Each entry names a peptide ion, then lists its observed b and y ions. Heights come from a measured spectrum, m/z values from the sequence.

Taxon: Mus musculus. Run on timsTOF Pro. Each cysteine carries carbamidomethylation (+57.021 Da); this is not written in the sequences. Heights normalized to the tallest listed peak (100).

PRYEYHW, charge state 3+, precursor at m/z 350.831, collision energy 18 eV
- 342.156=20 [y2]
- 417.224=4 [b3]
- 423.698=24 [b6(2+)]
- 477.217=40 [y6(2+)]
- 505.219=39 [y3]
- 546.267=49 [b4]
- 634.262=40 [y4]
- 709.330=100 [b5]
- 797.325=29 [y5]

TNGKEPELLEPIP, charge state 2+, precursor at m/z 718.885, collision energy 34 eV
- 326.207=53 [y3]
- 401.214=88 [b4]
- 455.250=100 [y4]
- 530.257=24 [b5]
- 756.352=53 [b7]
- 869.436=11 [b8]
- 907.513=79 [y8]
- 982.520=43 [b9]

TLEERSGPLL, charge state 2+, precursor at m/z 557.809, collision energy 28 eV
- 342.239=47 [y3]
- 344.182=37 [b3]
- 399.260=25 [y4]
- 486.292=87 [y5]
- 629.325=34 [b5]
- 642.393=18 [y6]
- 716.357=23 [b6]
- 771.436=47 [y7]
- 773.379=55 [b7]
- 870.432=18 [b8]
- 900.479=100 [y8]
- 983.516=29 [b9]
- 1013.563=20 [y9]

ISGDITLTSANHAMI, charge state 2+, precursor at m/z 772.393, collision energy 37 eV
- 373.172=60 [b4]
- 471.238=16 [y4]
- 486.256=96 [b5]
- 585.281=100 [y5]
- 587.304=77 [b6]
- 743.350=63 [y7]
- 801.435=18 [b8]
- 844.398=70 [y8]
- 957.482=19 [y9]
- 1058.530=63 [y10]

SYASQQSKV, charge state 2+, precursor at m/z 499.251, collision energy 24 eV
- 322.140=19 [b3]
- 333.213=26 [y3]
- 409.172=19 [b4]
- 461.272=15 [y4]
- 537.230=19 [b5]
- 589.330=13 [y5]
- 665.289=37 [b6]
- 676.362=61 [y6]
- 747.400=100 [y7]
- 752.321=21 [b7]
- 880.416=9 [b8]
- 910.463=26 [y8]

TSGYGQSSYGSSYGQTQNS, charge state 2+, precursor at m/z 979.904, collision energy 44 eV
- 348.151=96 [y3]
- 409.172=53 [b4]
- 449.199=82 [y4]
- 577.258=28 [y5]
- 594.252=39 [b6]
- 634.279=79 [y6]
- 681.284=100 [b7]
- 768.316=79 [b8]
- 797.342=86 [y7]
- 884.374=74 [y8]
- 931.379=64 [b9]
- 971.406=99 [y9]
- 988.401=38 [b10]
- 1028.428=78 [y10]

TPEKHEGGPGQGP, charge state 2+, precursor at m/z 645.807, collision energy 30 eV
- 455.225=49 [y5]
- 456.245=33 [b4]
- 569.268=100 [y7]
- 593.304=40 [b5]
- 698.310=17 [y8]
- 722.347=18 [b6]
- 779.368=26 [b7]
- 835.369=55 [y9]
- 836.390=43 [b8]
- 963.464=37 [y10]
- 990.464=37 [b10]
- 1092.507=8 [y11]

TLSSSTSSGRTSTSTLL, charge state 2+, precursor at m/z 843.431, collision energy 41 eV
- 302.171=96 [b3]
- 346.234=68 [y3]
- 389.203=100 [b4]
- 433.266=56 [y4]
- 476.235=57 [b5]
- 577.283=40 [b6]
- 722.393=42 [y7]
- 751.347=19 [b8]
- 935.516=33 [y9]
- 964.469=44 [b10]
- 1022.548=46 [y10]
- 1065.517=35 [b11]

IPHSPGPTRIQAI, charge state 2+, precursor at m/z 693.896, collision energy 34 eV
- 348.203=73 [b3]
- 435.235=20 [b4]
- 532.288=100 [b5]
- 686.362=55 [b7]
- 855.505=69 [y8]
- 952.557=72 [y9]
- 1039.589=60 [y10]

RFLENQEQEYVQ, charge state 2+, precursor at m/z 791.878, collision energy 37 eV
- 304.177=78 [b2]
- 409.208=74 [y3]
- 417.261=10 [b3]
- 538.251=100 [y4]
- 546.303=62 [b4]
- 660.346=67 [b5]
- 666.309=26 [y5]
- 788.405=63 [b6]
- 917.448=47 [b7]
- 1037.453=60 [y8]
- 1045.506=49 [b8]

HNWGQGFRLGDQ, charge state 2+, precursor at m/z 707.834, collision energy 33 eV
- 438.188=100 [b3]
- 495.210=40 [b4]
- 623.268=87 [b5]
- 680.290=56 [b6]
- 792.400=92 [y7]
- 827.358=19 [b7]
- 920.458=34 [y8]
- 977.480=59 [y9]
- 983.459=63 [b8]

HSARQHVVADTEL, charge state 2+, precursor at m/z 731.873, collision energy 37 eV
- 296.135=14 [b3]
- 362.192=28 [y3]
- 452.236=23 [b4]
- 477.219=29 [y4]
- 548.256=33 [y5]
- 580.295=98 [b5]
- 647.325=48 [y6]
- 717.354=87 [b6]
- 746.393=14 [y7]
- 816.422=100 [b7]
- 883.452=26 [y8]
- 915.491=74 [b8]
- 986.528=14 [b9]
- 1011.511=37 [y9]
- 1101.555=17 [b10]

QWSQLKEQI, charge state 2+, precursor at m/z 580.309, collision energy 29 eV
- 315.145=72 [b2]
- 402.177=78 [b3]
- 517.298=100 [y4]
- 630.382=78 [y5]
- 758.441=79 [y6]
- 845.473=33 [y7]
- 900.457=59 [b7]